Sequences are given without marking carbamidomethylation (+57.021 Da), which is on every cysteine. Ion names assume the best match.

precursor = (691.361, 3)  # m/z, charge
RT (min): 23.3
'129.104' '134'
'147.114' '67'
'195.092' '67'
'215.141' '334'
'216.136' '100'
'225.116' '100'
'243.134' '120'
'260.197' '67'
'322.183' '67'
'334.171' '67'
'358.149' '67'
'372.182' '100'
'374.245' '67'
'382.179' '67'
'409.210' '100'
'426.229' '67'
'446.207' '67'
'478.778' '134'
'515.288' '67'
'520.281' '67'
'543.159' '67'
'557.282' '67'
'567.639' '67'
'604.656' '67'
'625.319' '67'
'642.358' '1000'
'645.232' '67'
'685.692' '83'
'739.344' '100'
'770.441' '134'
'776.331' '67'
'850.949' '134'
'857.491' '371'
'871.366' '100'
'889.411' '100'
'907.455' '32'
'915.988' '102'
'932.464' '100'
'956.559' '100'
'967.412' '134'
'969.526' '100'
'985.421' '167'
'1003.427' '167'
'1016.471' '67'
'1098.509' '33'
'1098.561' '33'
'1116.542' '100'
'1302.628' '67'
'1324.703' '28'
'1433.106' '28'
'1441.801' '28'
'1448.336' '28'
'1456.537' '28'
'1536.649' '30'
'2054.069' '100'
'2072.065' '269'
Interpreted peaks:
ion	m/z
a2	215.141
internal SK	216.136
b2	243.134
b3	372.182
y8++	478.778
y14+++	567.639
y5-NH3	625.319
y5	642.358
precursor-NH3+++	685.692
y6	770.441
y14++	850.949
y7	857.491
y8	956.559
b8-H2O	985.421
b8	1003.427
b9-H2O	1098.509
b9	1116.542
b11	1302.628
y12	1441.801
precursor	2072.065
Proposed sequence: EIEMQKEDLVSKPEQIR
Estimated confidence: 0.99
Alternative assignments: -
Bonds covered: 8 of 16; Source protein: Elongation factor Ts, mitochondrial (LOC101504765, A0A1S2Z0W2); Residues: 756-772

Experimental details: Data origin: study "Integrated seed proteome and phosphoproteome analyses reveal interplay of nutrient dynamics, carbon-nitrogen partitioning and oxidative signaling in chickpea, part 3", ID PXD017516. The sample was obtained from Cicer arietinum. Proteins were cut into peptides with trypsin. MS instrument: TripleTOF 6600.